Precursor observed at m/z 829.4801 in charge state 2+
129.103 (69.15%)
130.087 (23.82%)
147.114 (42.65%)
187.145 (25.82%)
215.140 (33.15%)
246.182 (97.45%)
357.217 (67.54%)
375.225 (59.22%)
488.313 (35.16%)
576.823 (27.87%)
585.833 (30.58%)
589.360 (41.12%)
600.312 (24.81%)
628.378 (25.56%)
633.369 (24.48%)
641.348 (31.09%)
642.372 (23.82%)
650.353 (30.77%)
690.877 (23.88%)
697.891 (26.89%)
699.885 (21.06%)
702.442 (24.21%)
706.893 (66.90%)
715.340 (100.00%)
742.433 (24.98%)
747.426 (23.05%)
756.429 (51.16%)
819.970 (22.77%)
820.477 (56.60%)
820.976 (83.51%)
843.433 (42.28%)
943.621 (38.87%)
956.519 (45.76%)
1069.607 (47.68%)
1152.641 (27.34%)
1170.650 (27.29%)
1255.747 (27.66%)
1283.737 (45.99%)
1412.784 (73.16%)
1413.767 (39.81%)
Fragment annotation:
129.103 y1-H2O
130.087 y1-NH3
147.114 y1
187.145 LT-CO internal
215.140 LT internal
246.182 y2
357.217 y3-H2O
375.225 y3
488.313 y4
576.823 b10-H2O^2+
585.833 b10^2+
589.360 y5
600.312 b5
633.369 b11-H2O^2+
642.372 b11^2+
697.891 b12-H2O^2+
702.442 y6
706.893 b12^2+
715.340 b6
747.426 b13-H2O^2+
756.429 b13^2+
820.477 precursor-H2O^2+
820.976 precursor-NH3^2+
843.433 b7
943.621 y8
956.519 b8
1069.607 b9
1152.641 b10-H2O
1170.650 b10
1255.747 a11
1283.737 b11
1412.784 b12
ID: SIRNEDKILTIEVK, 99%
Formula: C72H128N20O24
Matched intensity: 87%
Bonds covered: 9 of 13
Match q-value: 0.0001
Taxon: Homo sapiens
Neutral mass: 1656.946 Da
Order taken from the database: S1-E5

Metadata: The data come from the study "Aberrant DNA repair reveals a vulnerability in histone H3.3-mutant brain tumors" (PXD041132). The sample was obtained from Homo sapiens. The protein sample was treated with trypsin for digestion. The spectra come from Q Exactive HF, and fragmentation was by HCD.